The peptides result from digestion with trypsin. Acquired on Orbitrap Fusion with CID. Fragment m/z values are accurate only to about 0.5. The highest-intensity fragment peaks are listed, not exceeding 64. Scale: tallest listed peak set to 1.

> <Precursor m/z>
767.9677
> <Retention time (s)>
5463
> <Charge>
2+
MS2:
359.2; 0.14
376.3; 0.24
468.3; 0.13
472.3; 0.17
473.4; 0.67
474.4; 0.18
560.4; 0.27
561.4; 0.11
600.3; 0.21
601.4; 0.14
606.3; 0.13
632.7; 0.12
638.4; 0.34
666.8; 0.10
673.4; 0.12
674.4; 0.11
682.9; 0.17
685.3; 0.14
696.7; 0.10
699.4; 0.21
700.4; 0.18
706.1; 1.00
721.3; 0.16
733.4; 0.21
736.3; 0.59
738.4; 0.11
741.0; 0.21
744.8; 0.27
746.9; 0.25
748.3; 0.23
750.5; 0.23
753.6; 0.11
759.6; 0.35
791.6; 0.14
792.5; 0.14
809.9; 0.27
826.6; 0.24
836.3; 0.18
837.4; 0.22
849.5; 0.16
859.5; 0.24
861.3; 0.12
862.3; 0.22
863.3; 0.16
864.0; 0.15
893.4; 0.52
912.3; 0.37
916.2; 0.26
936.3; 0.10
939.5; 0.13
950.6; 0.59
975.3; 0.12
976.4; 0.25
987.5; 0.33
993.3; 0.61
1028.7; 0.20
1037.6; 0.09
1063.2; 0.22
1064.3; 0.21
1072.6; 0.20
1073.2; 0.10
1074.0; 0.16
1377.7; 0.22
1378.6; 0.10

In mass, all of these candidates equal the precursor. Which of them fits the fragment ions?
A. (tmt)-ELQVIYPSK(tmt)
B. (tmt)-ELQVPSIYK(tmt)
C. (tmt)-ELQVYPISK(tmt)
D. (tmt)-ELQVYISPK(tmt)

Final answer: D, (tmt)-ELQVYISPK(tmt). Ion matches (b and y): 11 for A, 8 for B, 11 for C and 13 for D.

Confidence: firm, 99%
Peak assignments: 376.3: y1 | 473.4: y2 | 560.4: y3 | 673.4: y4 | 468.3: y6(2+) | 359.2: b1 | 472.3: b2 | 600.3: b3 | 699.4: b4 | 474.4: y2 isotope | 561.4: y3 isotope